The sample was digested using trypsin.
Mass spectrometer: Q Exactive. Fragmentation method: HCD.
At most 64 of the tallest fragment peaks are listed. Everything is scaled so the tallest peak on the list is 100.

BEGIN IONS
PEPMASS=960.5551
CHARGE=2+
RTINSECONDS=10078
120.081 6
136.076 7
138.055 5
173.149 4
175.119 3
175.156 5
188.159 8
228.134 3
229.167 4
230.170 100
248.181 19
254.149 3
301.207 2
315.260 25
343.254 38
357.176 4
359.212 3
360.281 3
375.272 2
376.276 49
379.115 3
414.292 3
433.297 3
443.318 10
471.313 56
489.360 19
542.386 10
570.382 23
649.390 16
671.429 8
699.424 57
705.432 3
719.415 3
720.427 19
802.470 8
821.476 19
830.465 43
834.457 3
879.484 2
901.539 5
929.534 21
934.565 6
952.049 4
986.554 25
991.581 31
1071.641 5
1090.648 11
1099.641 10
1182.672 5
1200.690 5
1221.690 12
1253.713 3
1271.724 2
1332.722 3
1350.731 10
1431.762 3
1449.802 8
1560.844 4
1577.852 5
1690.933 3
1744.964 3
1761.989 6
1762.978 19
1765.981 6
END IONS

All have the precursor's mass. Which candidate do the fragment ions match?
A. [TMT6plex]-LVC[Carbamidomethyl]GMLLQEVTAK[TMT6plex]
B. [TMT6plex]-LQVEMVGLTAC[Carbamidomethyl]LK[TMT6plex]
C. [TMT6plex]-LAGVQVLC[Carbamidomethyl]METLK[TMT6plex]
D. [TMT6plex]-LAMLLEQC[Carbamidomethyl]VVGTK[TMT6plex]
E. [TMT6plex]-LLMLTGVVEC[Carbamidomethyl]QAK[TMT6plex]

B - [TMT6plex]-LQVEMVGLTAC[Carbamidomethyl]LK[TMT6plex].

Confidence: confident
Fragment ions:
- 376.276: y1
- 489.360: y2
- 649.390: y3
- 720.427: y4
- 821.476: y5
- 934.565: y6
- 991.581: y7
- 1090.648: y8
- 1221.690: y9
- 1350.731: y10
- 1449.802: y11
- 1577.852: y12
- 343.254: b1
- 471.313: b2
- 570.382: b3
- 699.424: b4
- 830.465: b5
- 929.534: b6
- 986.554: b7
- 1099.641: b8
- 1200.690: b9
- 1271.724: b10
- 1431.762: b11
- 1332.722: y10-H2O
- 1560.844: y12-NH3
- 1182.672: b9-H2O
- 1253.713: b10-H2O
- 315.260: a1
- 443.318: a2
- 542.386: a3
- 671.429: a4
- 802.470: a5
- 901.539: a6
- 1071.641: a8
- 952.049: parent-NH3²⁺
- 228.134: QV internal
- 357.176: QVE internal
- 230.170: cleaved tag